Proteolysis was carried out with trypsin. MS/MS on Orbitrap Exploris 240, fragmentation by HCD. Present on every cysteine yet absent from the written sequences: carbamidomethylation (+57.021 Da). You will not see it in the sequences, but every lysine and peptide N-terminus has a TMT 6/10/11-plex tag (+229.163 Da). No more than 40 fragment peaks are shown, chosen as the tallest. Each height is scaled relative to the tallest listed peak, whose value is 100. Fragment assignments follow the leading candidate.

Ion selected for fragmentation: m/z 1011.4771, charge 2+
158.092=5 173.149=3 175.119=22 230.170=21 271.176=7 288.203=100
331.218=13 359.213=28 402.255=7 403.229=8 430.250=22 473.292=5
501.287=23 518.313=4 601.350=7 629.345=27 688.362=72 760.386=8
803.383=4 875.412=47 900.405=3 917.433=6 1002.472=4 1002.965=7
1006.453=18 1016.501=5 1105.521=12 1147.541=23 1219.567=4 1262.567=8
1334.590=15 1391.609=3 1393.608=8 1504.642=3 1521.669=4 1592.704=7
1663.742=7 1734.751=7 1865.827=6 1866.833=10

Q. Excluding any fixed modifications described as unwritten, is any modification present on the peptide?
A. The answer is no.

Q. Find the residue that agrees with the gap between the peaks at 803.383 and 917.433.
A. The gap equals 114.050 and corresponds to asparagine (N), which has a residue mass of 114.043.

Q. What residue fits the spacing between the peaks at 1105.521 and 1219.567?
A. Here the gap is 114.046, a match for asparagine (N) with its residue mass of 114.043.

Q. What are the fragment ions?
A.
y1+	175.119
y2+	288.203
y3+	403.229
y6+	688.362
y7+	803.383
y8+	917.433
y9+	1016.501
y10+	1147.541
y11+	1262.567
y12+	1393.608
y13+	1521.669
y14+	1592.704
y15+	1663.742
b1+	359.213
b2+	430.250
b3+	501.287
b4+	629.345
b5+	760.386
b6+	875.412
b7+	1006.453
b8+	1105.521
b9+	1219.567
b10+	1334.590
b11+	1391.609
b14+	1734.751
y1-NH3+	158.092
y2-NH3+	271.176
y8-NH3+	900.405
y13-NH3+	1504.642
a1+	331.218
a2+	402.255
a3+	473.292
a4+	601.350
precursor-H2O++	1002.472
precursor-NH3++	1002.965
whole tag	230.170

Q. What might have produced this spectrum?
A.
#1 EAAQMDMVNDGVEDLR: confident, 99%

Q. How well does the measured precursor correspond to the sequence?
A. Calculation gives m/z 1011.4771, hence an error of 0.0 ppm.